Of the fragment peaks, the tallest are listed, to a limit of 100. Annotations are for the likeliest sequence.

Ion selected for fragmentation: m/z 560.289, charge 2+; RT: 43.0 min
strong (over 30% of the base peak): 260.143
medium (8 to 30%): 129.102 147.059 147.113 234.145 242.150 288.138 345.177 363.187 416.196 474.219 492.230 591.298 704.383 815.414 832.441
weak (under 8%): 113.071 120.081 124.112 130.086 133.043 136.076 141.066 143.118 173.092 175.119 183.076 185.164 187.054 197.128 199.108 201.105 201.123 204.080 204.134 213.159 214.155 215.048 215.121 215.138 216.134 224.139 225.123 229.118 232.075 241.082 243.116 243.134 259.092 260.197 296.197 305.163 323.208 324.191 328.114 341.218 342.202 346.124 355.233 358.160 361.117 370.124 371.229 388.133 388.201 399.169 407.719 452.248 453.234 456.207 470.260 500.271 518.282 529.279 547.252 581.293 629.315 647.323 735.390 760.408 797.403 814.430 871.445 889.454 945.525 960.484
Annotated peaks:
  147.113 y1 +K
  234.145 y2 +S
  363.187 y3 +E
  492.230 y4 +E
  591.298 y5 +V
  704.383 y6 +L
  832.441 y7 +Q
  945.525 y8 +L
  288.138 b2 +(carb)-ML
  416.196 b3 +Q
  529.279 b4 +L
  129.102 y1-18
  130.086 y1-17
  216.134 y2-18
  345.177 y3-18
  474.219 y4-18
  814.430 y7-18
  815.414 y7-17
  407.719 y7-18(2+)
  399.169 b3-17
  147.059 a1
  260.143 a2
  388.201 a3
  185.164 int. LV-28
  201.123 int. VE-28
  213.159 int. LV
  214.155 int. LQ-28
  229.118 int. VE
  241.082 int. EE-18
  242.150 int. LQ
  259.092 int. EE
  324.191 int. LVE-18
  328.114 int. EES-18
  341.218 int. QLV
  342.202 int. LVE
  346.124 int. EES
  355.233 int. LQL
  358.160 int. VEE
  470.260 int. QLVE
Sequences that fit:
#1 (carb)-MLQLVEESK (near certain, 99%)
Molecular formula: C47H82N12O17S | Calculated mass: 1118.5642 Da | Share of listed intensity explained: 78% | Backbone bonds with an ion: 8 of 8 | Protein match: Synaptosomal-associated protein 25 (SNAP25, P60880) | Observed mass: 1118.563 Da | Order taken from the database: none

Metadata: The sample is from Homo sapiens. Experimental condition: clinical group: histologically normal; time: adult; material: frontal cortex; extract: SDS-PAGE gel protein fractionation; method: gel fractionation, LTQ Orbitrap Elite; fraction: 20. Proteolytic enzyme: trypsin. The experiment used HCD for fragmentation.